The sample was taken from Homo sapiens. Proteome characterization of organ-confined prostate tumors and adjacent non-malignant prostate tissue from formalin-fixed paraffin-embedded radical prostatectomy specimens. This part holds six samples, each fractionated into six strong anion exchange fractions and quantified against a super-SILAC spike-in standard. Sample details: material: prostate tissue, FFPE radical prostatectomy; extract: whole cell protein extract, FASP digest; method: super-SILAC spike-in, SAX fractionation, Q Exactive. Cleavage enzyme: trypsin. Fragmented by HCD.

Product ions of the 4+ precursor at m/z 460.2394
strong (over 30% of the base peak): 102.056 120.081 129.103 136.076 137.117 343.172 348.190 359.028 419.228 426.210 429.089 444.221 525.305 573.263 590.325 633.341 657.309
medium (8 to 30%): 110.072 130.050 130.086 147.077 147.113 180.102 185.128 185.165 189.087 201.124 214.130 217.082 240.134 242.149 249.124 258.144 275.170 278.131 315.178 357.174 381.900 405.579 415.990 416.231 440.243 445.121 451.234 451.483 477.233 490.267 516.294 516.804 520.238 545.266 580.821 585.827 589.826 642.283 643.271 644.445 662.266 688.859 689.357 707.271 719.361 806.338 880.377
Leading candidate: RGETESEEFEKLKQK 0.99
Elemental formula: C78H128N22O29; Calculated mass: 1836.9218 Da; Precursor mass error: +3.7 ppm; Share of listed intensity explained: 47%; Taxon: Homo sapiens; Measured neutral mass: 1836.928 Da
Annotated peaks:
147.113: y1
275.170: y2
644.445: y5
525.305: y8^2+
589.826: y9^2+
633.341: y10^2+
214.130: b2
343.172: b3
444.221: b4
573.263: b5
129.103: y1-18
130.086: y1-17
258.144: y2-17
516.294: y8-18^2+
580.821: y9-18^2+
688.859: y11-18^2+
426.210: b4-18
278.131: b5-18^2+
642.283: b6-18
643.271: b6-17
315.178: a3
545.266: a5
102.056: immonium E
120.081: immonium F
689.357: y11-18^2+ isotope